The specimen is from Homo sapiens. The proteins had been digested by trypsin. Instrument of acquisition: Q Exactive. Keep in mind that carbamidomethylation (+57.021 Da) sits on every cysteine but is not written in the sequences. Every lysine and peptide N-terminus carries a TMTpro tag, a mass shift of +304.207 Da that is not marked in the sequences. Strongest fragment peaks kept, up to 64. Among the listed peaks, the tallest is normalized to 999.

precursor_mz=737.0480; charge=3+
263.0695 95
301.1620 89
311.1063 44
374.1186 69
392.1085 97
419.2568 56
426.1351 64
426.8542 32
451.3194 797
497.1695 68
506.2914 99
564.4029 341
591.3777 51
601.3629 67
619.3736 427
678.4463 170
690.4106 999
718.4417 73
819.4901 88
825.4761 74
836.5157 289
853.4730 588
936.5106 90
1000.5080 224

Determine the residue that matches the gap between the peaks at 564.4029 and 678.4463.
The spacing of 114.0434 matches asparagine (N), whose residue mass is 114.0429.

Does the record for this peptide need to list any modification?
Yes, list oxidation on M6.

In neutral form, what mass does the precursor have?
The neutral mass is 2208.122 Da, from (m/z − 1.00728) × 3.

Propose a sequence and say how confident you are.
NSIAYM[Oxidation]DEETGNLK
Match probability: 99%

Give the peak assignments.
- 690.4106: b4
- 451.3194: y1
- 853.4730: b5
- 619.3736: b3
- 564.4029: y2
- 836.5157: y5
- 1000.5080: b6
- 678.4463: y3
- 506.2914: b2
- 392.1085: internal M[Oxidation]DE
- 263.0695: internal M[Oxidation]D
- 936.5106: b6-CH4SO
- 819.4901: y5-NH3
- 825.4761: a5
- 718.4417: y4-NH3
- 374.1186: internal DEE
- 497.1695: internal AYM[Oxidation]D
- 601.3629: b3-H2O
- 426.1351: internal YM[Oxidation]D
- 419.2568: b1
- 591.3777: a3
- 311.1063: internal YM[Oxidation]

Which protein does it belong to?
Collagen alpha-2(I) chain (COL1A2, P08123), residues 1274 to 1287.